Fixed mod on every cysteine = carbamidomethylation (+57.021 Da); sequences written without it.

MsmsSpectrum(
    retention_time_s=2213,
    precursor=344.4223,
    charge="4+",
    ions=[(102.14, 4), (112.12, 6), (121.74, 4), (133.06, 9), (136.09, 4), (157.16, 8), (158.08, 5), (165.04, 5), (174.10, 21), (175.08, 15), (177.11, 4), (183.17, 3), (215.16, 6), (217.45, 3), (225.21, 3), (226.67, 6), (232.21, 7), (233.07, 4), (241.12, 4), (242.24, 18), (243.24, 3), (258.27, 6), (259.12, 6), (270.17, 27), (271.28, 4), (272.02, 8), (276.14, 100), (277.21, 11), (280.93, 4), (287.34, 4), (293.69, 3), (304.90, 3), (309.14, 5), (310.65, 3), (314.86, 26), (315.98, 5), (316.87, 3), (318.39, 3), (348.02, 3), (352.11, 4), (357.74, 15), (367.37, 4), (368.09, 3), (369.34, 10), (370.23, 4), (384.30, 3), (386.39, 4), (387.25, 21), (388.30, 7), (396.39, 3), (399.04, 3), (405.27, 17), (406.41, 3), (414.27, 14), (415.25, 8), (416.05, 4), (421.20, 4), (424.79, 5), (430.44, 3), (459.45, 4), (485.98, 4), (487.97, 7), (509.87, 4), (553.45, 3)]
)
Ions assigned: 175.08: y1 +R; 276.14: y2 +T; 405.27: y3 +E; 270.17: b2 +RI; 414.27: b4 +SG; 387.25: y3-H2O; 242.24: a2; 136.09: imm(Y); 388.30: y3-H2O isotope; 406.41: y3 isotope
Hits: {"RISGLIYEETR and a calcium ion in place of two protons (+37.947 Da), position not fixed by the fragments": "90%"}

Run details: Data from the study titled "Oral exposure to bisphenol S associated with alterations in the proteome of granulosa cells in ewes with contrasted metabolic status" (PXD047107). Taxon: Ovis aries. The study examines how chronic oral bisphenol S exposure (0 or 50 µg/kg/day) affects the granulosa cell proteome of ewes on restricted or well-fed diets, in a 2x2 design with 4 pooled biological replicates per group. Recorded for this sample: strain: Ile-de-France; material: granulosa cells from preovulatory follicles; fraction: gel band 4. Proteolytic enzyme: trypsin. The measurements were made on LTQ Orbitrap Velos. Low-resolution MS/MS; allow 0.5 m/z on fragment masses.